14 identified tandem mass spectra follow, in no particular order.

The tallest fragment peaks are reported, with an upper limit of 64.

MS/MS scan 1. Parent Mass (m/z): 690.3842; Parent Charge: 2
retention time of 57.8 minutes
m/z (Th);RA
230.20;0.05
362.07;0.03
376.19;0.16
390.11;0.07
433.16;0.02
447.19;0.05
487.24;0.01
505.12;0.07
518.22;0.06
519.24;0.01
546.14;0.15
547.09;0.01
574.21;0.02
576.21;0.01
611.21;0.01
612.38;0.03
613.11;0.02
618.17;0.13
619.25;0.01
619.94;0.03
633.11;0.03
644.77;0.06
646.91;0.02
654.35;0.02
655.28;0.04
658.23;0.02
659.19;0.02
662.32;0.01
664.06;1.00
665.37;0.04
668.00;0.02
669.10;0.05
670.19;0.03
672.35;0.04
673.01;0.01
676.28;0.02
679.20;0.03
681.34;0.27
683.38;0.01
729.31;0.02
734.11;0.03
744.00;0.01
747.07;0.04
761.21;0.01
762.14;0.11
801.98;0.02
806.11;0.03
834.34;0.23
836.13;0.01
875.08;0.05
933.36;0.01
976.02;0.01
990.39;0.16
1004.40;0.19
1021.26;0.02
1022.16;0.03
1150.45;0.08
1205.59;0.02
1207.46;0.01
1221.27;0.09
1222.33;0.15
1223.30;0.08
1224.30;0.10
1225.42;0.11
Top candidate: (tmt)-C(cam)GVSELEK(tmt), probability 0.99
Modifications: a TMT 6/10/11-plex tag on the N-terminus, carbamidomethylation on C1 and a TMT 6/10/11-plex tag on K8
Order not fixed by the main ion series: none
Peak labels: 376.19 [y1+ +K(tmt)]; 505.12 [y2+ +E]; 618.17 [y3+ +L]; 834.34 [y5+ +SE]; 990.39 [y7+ +GV]; 390.11 [b1+ +(tmt)-C(cam)]; 447.19 [b2+ +G]; 546.14 [b3+ +V]; 633.11 [b4+ +S]; 762.14 [b5+ +E]; 1004.40 [b7+ +LE]; 362.07 [a1+]; 518.22 [a3+]; 681.34 [parent-H2O++]; 547.09 [b3+ isotope]; 619.25 [y3+ isotope]

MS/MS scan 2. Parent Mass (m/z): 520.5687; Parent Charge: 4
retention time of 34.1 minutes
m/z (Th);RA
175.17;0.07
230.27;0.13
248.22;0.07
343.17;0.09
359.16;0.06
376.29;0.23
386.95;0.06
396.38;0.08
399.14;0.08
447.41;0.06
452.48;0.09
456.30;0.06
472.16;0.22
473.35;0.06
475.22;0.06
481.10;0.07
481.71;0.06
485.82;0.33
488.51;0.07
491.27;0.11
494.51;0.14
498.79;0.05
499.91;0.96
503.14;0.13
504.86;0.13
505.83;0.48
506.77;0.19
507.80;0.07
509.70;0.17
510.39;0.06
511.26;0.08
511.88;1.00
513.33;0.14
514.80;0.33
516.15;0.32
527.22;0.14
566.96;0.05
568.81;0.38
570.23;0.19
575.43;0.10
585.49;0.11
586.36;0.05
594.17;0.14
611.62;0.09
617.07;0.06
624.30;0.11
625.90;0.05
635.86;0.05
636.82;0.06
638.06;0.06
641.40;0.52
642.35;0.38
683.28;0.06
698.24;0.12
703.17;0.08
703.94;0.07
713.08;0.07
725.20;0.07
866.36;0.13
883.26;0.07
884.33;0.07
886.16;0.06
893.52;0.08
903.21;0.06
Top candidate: (tmt)-RVTSGVK(tmt)PASFDK(tmt), probability 0.99
Modifications: a TMT 6/10/11-plex tag on the N-terminus, a TMT 6/10/11-plex tag on K7 and a TMT 6/10/11-plex tag on K13
Order not fixed by the main ion series: R1-V6, P8-A9, S10-F11
Peak labels: 376.29 [y1+ +K(tmt)]; 491.27 [y2+ +D]; 893.52 [y6+]; 447.41 [y6++]; 625.90 [y7++ +K(tmt)]; 594.17 [b7++]; 452.48 [b9+++ +PA]; 568.81 [b12+++ +SFD]; 516.15 [parent-H2O++++]

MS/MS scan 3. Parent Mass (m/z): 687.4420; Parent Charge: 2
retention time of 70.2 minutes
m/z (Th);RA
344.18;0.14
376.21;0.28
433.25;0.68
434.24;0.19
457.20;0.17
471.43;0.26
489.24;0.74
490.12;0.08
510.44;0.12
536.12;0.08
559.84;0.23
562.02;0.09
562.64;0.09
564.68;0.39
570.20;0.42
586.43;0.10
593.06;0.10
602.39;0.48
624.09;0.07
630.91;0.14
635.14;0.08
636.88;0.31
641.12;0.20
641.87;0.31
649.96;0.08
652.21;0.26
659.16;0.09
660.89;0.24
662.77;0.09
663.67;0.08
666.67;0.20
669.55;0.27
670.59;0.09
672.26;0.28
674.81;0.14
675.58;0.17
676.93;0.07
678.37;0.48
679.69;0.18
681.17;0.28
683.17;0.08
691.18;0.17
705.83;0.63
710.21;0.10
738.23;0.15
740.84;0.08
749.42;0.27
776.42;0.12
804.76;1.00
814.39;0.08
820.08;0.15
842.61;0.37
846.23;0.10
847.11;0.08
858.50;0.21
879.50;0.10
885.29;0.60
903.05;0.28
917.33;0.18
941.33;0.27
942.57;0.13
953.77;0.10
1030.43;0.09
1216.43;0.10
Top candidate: (tmt)-NLLISDLK(tmt), probability 0.95
Modifications: a TMT 6/10/11-plex tag on the N-terminus and a TMT 6/10/11-plex tag on K8
Order not fixed by the main ion series: S5-D6
Peak labels: 376.21 [y1+ +K(tmt)]; 489.24 [y2+ +L]; 691.18 [y4+ +SD]; 917.33 [y6+ +LI]; 1030.43 [y7+ +L]; 344.18 [b1+ +(tmt)-N]; 457.20 [b2+ +L]; 570.20 [b3+ +L]; 683.17 [b4+ +I]; 885.29 [b6+ +SD]; 678.37 [parent-H2O++]; 490.12 [y2+ isotope]

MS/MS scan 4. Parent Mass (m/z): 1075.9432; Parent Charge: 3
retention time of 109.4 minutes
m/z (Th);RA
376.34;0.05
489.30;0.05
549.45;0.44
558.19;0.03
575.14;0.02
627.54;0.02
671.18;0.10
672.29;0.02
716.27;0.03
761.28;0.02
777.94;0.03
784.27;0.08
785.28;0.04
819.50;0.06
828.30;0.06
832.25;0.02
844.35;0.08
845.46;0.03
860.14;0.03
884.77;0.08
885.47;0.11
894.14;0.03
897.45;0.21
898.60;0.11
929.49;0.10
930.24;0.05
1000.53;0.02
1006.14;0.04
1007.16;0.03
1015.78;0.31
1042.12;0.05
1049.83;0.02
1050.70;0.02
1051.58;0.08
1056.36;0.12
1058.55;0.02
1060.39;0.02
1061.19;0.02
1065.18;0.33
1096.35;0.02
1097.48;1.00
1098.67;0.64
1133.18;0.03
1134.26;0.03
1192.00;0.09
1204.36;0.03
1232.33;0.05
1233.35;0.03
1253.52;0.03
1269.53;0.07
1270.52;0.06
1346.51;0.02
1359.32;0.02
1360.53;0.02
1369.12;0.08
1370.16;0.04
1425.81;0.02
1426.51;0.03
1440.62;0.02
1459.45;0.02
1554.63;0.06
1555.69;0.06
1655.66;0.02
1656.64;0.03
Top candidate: (tmt)-TNIILLGDSIGDLTMADGVPGVQNILK(tmt), probability 0.99
Modifications: a TMT 6/10/11-plex tag on the N-terminus and a TMT 6/10/11-plex tag on K27
Order not fixed by the main ion series: T1-I3, G7-I10, G11-L13, M15-A16, G21-V22, N24-I25
Peak labels: 489.30 [y2+ +LK(tmt)]; 716.27 [y4+ +NI]; 844.35 [y5+ +Q]; 1000.53 [y7+ +GV]; 1097.48 [y8+ +P]; 549.45 [y8++]; 1253.52 [y10+ +GV]; 558.19 [b3+ +(tmt)-TNI]; 671.18 [b4+ +I]; 784.27 [b5+ +L]; 897.45 [b6+ +L]; 1269.53 [b10+]; 1554.63 [b13+ +GDL]; 777.94 [b13++]; 1655.66 [b14+ +T]; 828.30 [b14++]; 929.49 [b16++ +MA]; 1015.78 [b18++ +DG]; 1065.18 [b19++ +V]; 1192.00 [b22++ +PGV]; 1369.12 [b25++ +QNI]; 1425.81 [b26++ +L]; 1051.58 [b8-H2O+]; 885.47 [b15-NH3++ or b15-H2O++]; 1056.36 [b19-H2O++ or b19-NH3++]; 672.29 [b4+ isotope]; 785.28 [b5+ isotope]; 845.46 [y5+ isotope]; 898.60 [b6+ isotope]; 1098.67 [y8+ isotope]; 1270.52 [b10+ isotope]; 1555.69 [b13+ isotope]; 1656.64 [b14+ isotope]

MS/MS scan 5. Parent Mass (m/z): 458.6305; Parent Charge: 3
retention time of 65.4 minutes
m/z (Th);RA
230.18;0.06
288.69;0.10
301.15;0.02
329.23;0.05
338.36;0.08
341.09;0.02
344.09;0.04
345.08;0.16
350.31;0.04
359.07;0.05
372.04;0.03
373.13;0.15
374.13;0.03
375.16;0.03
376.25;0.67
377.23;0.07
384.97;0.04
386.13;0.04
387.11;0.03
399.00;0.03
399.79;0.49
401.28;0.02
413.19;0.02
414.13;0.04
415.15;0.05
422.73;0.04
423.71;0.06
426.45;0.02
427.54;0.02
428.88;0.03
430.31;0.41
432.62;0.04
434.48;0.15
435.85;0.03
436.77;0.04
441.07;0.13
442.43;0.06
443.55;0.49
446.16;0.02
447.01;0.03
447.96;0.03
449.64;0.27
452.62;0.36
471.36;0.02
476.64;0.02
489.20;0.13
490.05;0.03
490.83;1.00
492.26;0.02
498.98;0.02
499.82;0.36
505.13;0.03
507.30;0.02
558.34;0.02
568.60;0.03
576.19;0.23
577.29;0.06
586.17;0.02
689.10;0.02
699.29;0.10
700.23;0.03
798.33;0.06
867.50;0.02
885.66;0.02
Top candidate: (tmt)-EVAGLVSLK(tmt), probability 0.98
Modifications: a TMT 6/10/11-plex tag on the N-terminus and a TMT 6/10/11-plex tag on K9
Order not fixed by the main ion series: E1-G4
Peak labels: 376.25 [y1+ +K(tmt)]; 489.20 [y2+ +L]; 576.19 [y3+ +S]; 288.69 [y3++]; 586.17 [b4+]; 699.29 [b5+ +L]; 798.33 [b6+ +V]; 399.79 [b6++]; 443.55 [b7++ +S]; 499.82 [b8++ +L]; 449.64 [y7-H2O++]; 490.83 [b8-H2O++]; 452.62 [parent-H2O+++]; 377.23 [y1+ isotope]; 490.05 [y2+ isotope]; 577.29 [y3+ isotope]; 700.23 [b5+ isotope]

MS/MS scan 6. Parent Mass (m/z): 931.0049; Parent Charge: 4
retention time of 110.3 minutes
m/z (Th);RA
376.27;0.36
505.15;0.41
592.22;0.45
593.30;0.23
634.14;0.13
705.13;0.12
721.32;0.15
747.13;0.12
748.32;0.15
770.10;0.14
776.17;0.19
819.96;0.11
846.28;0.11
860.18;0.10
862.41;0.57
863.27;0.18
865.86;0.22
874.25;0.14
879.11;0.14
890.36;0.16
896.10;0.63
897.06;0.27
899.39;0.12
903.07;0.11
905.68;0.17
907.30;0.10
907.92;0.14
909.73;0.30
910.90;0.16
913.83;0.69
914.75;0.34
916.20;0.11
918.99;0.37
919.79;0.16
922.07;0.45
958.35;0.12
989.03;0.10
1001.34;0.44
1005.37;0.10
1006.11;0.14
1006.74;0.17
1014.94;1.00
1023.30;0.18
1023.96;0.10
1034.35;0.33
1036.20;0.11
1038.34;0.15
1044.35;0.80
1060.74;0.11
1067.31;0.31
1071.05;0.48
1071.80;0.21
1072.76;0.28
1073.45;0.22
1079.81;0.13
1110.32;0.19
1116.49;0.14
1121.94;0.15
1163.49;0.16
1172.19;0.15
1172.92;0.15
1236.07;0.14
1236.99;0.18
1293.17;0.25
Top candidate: (tmt)-QPTELDALVFGHLYTILTTQLTSDELSEK(tmt), probability 0.99
Modifications: a TMT 6/10/11-plex tag on the N-terminus and a TMT 6/10/11-plex tag on K29
Order not fixed by the main ion series: Q1-L13, Y14-T15, T22-L26
Peak labels: 376.27 [y1+ +K(tmt)]; 505.15 [y2+ +E]; 592.22 [y3+ +S]; 1036.20 [y16++]; 958.35 [b15++]; 1014.94 [b16++ +I]; 1071.05 [b17++ +L]; 1172.19 [b19++ +TT]; 1236.07 [b20++ +Q]; 1293.17 [b21++ +L]; 907.30 [b14++ or y22-H2O+++]; 1121.94 [b18++ or y28+++]; 593.30 [y3+ isotope]

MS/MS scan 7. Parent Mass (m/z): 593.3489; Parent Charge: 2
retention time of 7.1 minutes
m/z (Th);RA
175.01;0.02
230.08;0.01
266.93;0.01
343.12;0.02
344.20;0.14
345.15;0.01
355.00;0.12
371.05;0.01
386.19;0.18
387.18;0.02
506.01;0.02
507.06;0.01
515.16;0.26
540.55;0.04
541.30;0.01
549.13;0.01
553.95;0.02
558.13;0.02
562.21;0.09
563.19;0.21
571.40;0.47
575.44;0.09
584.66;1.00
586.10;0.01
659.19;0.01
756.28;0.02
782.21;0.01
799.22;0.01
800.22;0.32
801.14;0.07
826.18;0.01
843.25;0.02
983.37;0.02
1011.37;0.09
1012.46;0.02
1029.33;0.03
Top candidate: (tmt)-RPGTTTPAR, probability 0.85
Modifications: a TMT 6/10/11-plex tag on the N-terminus
Order not fixed by the main ion series: P2-T6, P7-A8
Peak labels: 343.12 [y3+ +PAR]; 800.22 [y8+]; 386.19 [b1+ +(tmt)-R]; 1011.37 [b8+]; 584.66 [parent-H2O++]; 387.18 [b1+ isotope]; 801.14 [y8+ isotope]; 1012.46 [b8+ isotope]

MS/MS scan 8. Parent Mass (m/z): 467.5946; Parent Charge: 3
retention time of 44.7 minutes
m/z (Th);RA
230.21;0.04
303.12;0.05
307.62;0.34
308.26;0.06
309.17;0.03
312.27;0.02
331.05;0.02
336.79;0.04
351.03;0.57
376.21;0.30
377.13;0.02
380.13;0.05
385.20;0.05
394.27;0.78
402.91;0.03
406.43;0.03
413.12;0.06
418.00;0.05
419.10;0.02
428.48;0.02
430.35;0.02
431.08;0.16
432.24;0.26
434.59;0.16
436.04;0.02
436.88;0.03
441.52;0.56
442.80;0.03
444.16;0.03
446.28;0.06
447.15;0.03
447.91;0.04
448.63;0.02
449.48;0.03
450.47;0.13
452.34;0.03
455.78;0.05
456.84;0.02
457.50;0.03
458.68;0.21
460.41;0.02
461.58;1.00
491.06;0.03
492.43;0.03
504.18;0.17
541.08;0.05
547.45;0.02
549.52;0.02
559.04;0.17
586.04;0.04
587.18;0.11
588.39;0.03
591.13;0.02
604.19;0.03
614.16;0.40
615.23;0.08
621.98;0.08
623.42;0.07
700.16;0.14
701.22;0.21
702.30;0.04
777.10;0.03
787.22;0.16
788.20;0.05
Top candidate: (tmt)-TAQGLSPVDQR, probability 0.98
Modifications: a TMT 6/10/11-plex tag on the N-terminus
Order not fixed by the main ion series: A2-G4, P7-V8, D9-R11
Peak labels: 418.00 [y3+ +DQR]; 614.16 [y5+ +PV]; 307.62 [y5++]; 701.22 [y6+ +S]; 331.05 [b1+ +(tmt)-T]; 587.18 [b4+ +AQG]; 700.16 [b5+ +L]; 787.22 [b6+ +S]; 394.27 [b6++]; 351.03 [y6++ or b5++]; 461.58 [parent-H2O+++]; 615.23 [y5+ isotope]; 702.30 [y6+ isotope]; 788.20 [b6+ isotope]

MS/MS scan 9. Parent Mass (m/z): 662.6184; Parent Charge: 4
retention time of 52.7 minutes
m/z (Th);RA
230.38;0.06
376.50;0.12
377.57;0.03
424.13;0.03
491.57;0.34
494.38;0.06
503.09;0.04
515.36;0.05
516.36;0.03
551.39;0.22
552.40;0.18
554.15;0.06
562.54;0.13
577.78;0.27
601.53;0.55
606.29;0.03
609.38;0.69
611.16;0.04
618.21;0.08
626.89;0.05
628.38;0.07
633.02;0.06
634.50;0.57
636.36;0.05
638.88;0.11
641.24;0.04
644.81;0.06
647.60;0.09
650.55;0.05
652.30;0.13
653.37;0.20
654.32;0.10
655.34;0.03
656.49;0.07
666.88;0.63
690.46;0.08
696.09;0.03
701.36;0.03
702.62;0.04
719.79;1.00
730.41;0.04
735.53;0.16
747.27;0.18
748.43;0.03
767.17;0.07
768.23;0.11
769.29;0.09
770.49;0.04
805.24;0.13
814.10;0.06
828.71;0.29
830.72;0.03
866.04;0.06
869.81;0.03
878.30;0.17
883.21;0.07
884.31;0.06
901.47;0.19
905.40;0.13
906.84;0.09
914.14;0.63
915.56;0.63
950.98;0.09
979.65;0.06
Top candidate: (tmt)-K(tmt)SGETALGQAEEAAVGQADK(tmt), probability 0.99
Modifications: a TMT 6/10/11-plex tag on the N-terminus, a TMT 6/10/11-plex tag on K1 and a TMT 6/10/11-plex tag on K20
Order not fixed by the main ion series: K1-E12, V15-G16
Peak labels: 376.50 [y1+ +K(tmt)]; 491.57 [y2+ +D]; 562.54 [y3+ +A]; 690.46 [y4+ +Q]; 830.72 [b12++]; 901.47 [b14++ +AA]; 828.71 [y6-H2O+]; 377.57 [y1+ isotope]

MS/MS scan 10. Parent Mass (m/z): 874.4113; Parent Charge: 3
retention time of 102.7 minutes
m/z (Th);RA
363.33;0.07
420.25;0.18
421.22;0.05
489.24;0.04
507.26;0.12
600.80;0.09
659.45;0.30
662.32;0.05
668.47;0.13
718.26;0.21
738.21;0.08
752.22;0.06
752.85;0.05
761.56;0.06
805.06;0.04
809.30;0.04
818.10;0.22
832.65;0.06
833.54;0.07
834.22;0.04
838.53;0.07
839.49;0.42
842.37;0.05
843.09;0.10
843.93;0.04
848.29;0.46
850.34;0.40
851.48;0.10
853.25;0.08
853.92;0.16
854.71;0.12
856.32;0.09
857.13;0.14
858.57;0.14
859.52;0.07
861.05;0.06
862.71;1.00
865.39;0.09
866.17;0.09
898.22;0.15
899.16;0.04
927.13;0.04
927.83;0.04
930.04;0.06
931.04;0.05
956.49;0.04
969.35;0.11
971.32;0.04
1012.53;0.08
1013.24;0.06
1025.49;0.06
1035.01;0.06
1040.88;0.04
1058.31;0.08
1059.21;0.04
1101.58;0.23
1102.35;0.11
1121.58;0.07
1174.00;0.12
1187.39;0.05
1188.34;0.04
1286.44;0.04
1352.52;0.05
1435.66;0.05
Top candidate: (tmt)-SAYDALPSTTVVSMAC(cam)C(cam)ASGSTR, probability 0.90
Modifications: a TMT 6/10/11-plex tag on the N-terminus, carbamidomethylation on C16 and carbamidomethylation on C17
Order not fixed by the main ion series: S1-L6, P7-V11, C17-A18, T22-R23
Peak labels: 363.33 [y3+ +STR]; 420.25 [y4+ +G]; 507.26 [y5+ +S]; 738.21 [y7+ +C(cam)A]; 898.22 [y8+ +C(cam)]; 969.35 [y9+ +A]; 1187.39 [y11+ +SM]; 1286.44 [y12+ +V]; 850.34 [b6+]; 668.47 [b11++]; 718.26 [b12++ +V]; 761.56 [b13++ +S]; 862.71 [b15++ +MA]; 1101.58 [b19++]; 1174.00 [b21++ +GS]; 489.24 [y5-H2O+]; 659.45 [b11-H2O++]; 818.10 [b14-H2O++]; 853.92 [b15-H2O++ or b15-NH3++]; 421.22 [y4+ isotope]; 851.48 [b6+ isotope]; 899.16 [y8+ isotope]; 1188.34 [y11+ isotope]

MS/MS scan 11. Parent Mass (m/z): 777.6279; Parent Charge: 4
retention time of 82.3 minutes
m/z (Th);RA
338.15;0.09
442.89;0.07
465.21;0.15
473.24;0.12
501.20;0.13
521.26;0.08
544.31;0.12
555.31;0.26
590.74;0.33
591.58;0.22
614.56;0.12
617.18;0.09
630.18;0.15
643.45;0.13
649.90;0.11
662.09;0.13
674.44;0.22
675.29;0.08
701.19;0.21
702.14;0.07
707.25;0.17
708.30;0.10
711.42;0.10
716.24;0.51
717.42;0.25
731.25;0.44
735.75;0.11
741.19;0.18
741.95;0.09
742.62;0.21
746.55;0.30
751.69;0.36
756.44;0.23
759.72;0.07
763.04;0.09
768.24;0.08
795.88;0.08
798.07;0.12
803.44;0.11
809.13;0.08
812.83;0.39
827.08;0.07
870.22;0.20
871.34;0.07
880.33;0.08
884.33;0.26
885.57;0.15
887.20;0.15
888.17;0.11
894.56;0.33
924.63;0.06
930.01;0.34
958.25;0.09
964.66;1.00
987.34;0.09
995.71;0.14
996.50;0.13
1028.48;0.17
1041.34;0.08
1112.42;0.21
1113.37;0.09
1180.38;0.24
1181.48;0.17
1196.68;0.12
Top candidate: (tmt)-MGQAVPAPAGAPPGGQPDYSAAWAEYYR, probability 0.90
Modifications: a TMT 6/10/11-plex tag on the N-terminus
Order not fixed by the main ion series: M1-A4, P6-A7, P8-A9, G10-A11, P12-Q16, P17-A21, Y27-R28
Peak labels: 338.15 [y2+ +YR]; 501.20 [y3+ +Y]; 630.18 [y4+ +E]; 701.19 [y5+ +A]; 887.20 [y6+ +W]; 958.25 [y7+ +A]; 964.66 [y17++]; 1028.48 [y19++ +GA]; 1112.42 [y21++ +PA]; 1196.68 [y23++ +PA]; 617.18 [b4+]; 884.33 [b7+ +VPA]; 590.74 [b11++]; 809.13 [b16++]; 870.22 [y6-NH3+]; 707.25 [b14-H2O++]; 735.75 [b15-H2O++]; 987.34 [b19-H2O++]; 716.24 [b5+ or b14++]; 702.14 [y5+ isotope]; 871.34 [y6-NH3+ isotope]

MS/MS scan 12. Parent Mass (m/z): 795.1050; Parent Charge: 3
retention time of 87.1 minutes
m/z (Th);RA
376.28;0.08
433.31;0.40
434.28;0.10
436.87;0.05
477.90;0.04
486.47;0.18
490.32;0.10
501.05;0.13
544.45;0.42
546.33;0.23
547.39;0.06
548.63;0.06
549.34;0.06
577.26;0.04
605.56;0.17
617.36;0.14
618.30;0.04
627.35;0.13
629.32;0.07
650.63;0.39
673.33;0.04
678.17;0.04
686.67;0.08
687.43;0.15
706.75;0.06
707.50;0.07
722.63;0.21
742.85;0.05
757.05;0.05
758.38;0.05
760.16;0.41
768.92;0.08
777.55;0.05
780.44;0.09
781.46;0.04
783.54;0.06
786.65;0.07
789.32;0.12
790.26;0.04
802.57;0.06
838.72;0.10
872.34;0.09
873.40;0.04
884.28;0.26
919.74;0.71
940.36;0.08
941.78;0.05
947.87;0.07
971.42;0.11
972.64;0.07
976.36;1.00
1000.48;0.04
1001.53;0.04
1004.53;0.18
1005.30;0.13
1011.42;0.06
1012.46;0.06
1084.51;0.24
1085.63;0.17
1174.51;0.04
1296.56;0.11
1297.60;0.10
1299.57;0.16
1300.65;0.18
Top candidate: (tmt)-ASIQENVLPDSPLYHNK(tmt), probability 0.99
Modifications: a TMT 6/10/11-plex tag on the N-terminus and a TMT 6/10/11-plex tag on K17
Order not fixed by the main ion series: A1-Q4, P9-D10, P12-Y14
Peak labels: 376.28 [y1+ +K(tmt)]; 490.32 [y2+ +N]; 627.35 [y3+ +H]; 1000.48 [y6+ +PLY]; 544.45 [y7++ +S]; 1299.57 [y9+ +PD]; 650.63 [y9++]; 706.75 [y10++ +L]; 629.32 [b4+]; 758.38 [b5+ +E]; 872.34 [b6+ +N]; 971.42 [b7+ +V]; 1084.51 [b8+ +L]; 1296.56 [b10+ +PD]; 1004.53 [b16++]; 789.32 [parent-H2O+++]; 873.40 [b6+ isotope]; 1085.63 [b8+ isotope]; 1297.60 [b10+ isotope]

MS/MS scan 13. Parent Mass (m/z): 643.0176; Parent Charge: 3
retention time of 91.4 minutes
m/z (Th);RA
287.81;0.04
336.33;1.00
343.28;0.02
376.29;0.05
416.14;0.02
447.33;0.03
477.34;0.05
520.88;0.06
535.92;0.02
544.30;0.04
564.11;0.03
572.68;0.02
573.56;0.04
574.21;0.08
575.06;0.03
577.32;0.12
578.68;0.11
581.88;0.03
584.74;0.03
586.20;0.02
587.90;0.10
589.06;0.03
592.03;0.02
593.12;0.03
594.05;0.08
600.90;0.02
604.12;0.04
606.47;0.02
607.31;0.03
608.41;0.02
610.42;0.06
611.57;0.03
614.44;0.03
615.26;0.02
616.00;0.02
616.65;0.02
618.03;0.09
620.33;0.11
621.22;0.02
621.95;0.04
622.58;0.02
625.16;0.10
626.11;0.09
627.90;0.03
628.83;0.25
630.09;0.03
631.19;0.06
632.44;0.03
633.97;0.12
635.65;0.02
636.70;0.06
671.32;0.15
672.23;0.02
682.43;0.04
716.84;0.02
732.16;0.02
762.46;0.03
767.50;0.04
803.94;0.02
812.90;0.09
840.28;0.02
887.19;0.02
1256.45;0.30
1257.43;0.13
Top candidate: (tmt)-IFGFFNDGEPPTK(tmt), probability 0.90
Modifications: a TMT 6/10/11-plex tag on the N-terminus and a TMT 6/10/11-plex tag on K13
Order not fixed by the main ion series: I1-E9
Peak labels: 376.29 [y1+ +K(tmt)]; 477.34 [y2+ +T]; 574.21 [y3+ +P]; 671.32 [y4+ +P]; 336.33 [y4++]; 1256.45 [b9+]; 628.83 [b9++]; 575.06 [y3+ isotope]; 672.23 [y4+ isotope]; 1257.43 [b9+ isotope]

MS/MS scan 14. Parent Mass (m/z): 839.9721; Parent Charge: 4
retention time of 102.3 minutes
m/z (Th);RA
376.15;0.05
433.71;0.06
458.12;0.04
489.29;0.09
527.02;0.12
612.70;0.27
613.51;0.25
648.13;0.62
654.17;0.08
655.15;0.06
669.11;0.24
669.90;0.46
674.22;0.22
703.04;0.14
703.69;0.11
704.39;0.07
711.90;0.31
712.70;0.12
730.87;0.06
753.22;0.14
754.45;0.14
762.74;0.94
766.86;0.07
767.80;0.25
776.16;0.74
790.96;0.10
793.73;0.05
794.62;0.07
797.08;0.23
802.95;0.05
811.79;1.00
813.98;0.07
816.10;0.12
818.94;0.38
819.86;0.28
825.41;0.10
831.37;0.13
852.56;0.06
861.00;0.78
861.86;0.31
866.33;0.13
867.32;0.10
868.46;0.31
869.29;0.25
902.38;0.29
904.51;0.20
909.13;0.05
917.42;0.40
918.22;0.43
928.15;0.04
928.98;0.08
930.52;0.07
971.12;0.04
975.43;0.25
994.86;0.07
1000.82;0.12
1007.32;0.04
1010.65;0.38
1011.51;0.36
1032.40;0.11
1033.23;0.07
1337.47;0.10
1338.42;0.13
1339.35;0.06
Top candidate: (tmt)-DIPVVIDADGLWLVAQQPALIHSYHK(tmt), probability 0.99
Modifications: a TMT 6/10/11-plex tag on the N-terminus and a TMT 6/10/11-plex tag on K26
Order not fixed by the main ion series: D1-I2, P3-I6, D7-D9, G10-L11, P18-H25
Peak labels: 376.15 [y1+ +K(tmt)]; 648.13 [y9++]; 776.16 [y11++ +QQ]; 811.79 [y12++ +A]; 861.00 [y13++ +V]; 917.42 [y14++ +L]; 1010.65 [y15++ +W]; 674.22 [y15+++]; 730.87 [y17+++ +GL]; 831.37 [y20+++ +DAD]; 458.12 [b2+ +(tmt)-DI]; 818.94 [b13++]; 868.46 [b14++ +V]; 904.51 [b15++ +A]; 1032.40 [b17++ +QQ]; 711.90 [y16+++ or y10++]

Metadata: Derived from Mus musculus. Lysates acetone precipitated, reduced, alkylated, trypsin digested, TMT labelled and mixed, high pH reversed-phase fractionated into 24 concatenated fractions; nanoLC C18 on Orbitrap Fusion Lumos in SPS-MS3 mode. Protease: trypsin. Frag. method: CID. Fragment tolerance: 0.5 m/z.